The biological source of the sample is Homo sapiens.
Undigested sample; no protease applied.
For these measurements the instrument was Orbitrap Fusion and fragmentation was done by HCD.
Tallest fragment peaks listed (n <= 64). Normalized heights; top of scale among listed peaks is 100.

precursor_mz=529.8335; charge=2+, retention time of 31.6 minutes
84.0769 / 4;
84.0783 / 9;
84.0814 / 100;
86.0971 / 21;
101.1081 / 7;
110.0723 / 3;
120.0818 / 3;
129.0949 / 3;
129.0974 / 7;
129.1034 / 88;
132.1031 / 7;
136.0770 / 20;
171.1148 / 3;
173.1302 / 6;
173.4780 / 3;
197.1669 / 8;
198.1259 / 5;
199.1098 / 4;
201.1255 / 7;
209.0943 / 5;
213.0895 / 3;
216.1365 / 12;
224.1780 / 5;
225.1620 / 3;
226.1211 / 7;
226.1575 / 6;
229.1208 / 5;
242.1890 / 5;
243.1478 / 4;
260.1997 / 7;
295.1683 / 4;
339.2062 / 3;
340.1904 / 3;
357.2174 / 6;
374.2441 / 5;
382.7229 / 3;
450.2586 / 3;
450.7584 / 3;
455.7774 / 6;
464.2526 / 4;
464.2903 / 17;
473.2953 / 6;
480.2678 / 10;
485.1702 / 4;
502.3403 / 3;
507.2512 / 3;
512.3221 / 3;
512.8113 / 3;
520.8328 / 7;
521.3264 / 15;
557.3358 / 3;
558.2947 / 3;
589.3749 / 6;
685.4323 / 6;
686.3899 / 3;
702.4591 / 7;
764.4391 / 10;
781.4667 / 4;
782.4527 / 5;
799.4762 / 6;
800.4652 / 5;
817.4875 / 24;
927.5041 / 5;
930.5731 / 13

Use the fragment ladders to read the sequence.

Precursor m/z 529.8335, charge 2+, neutral mass 1057.652 Da.

Here is the y series, read from the C-terminus and starting from water plus a proton (19.018):
y1 132.1031: +113.0853 = L/I
y2 260.1997: +128.0966 = K
y3 374.2441: +114.0444 = N
y4 502.3403: +128.0962 = K
y5 589.3749: +87.0346 = S
y6 702.4591: +113.0842 = L/I
y7 817.4875: +115.0284 = D
y8 930.5731: +113.0856 = L/I
Going from the last y ion to the whole peptide (MH+): 128.09 = K

With a proton (1.007) as the starting point, the b ladder from the N-terminus reads:
b2 242.1890: +241.1817 = tentatively K + L/I, order unknown
b3 357.2174: +115.0284 = D
b5 557.3358: +200.1184 = tentatively L/I + S, or T + V, order unknown
b6 685.4323: +128.0965 = K
b7 799.4762: +114.0439 = N
Step from the last b ion to MH+ less water: 241.17 = tentatively K + L/I, order unknown

The sequence assigned to this spectrum is KLDLSKNKL, and its computed mass is 1057.650 Da. The ladders do not distinguish L from I.

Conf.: 99%
Peak labels: y1 = 132.1031, y2 = 260.1997, y3 = 374.2441, y4 = 502.3403, y5 = 589.3749, y6 = 702.4591, y7 = 817.4875, y8 = 930.5731, b2 = 242.1890, b3 = 357.2174, b5 = 557.3358, b6 = 685.4323, b7 = 799.4762, b8++ = 464.2903, y7-NH3 = 800.4652, b2-H2O = 224.1780, b2-NH3 = 225.1620, b3-H2O = 339.2062, b3-NH3 = 340.1904, b7-H2O = 781.4667, b7-NH3 = 782.4527, b8-NH3++ = 455.7774, a1 = 101.1081, precursor-H2O++ = 520.8328, precursor-NH3++ = 521.3264, imm. K-NH3 = 84.0814, imm. L/I = 86.0971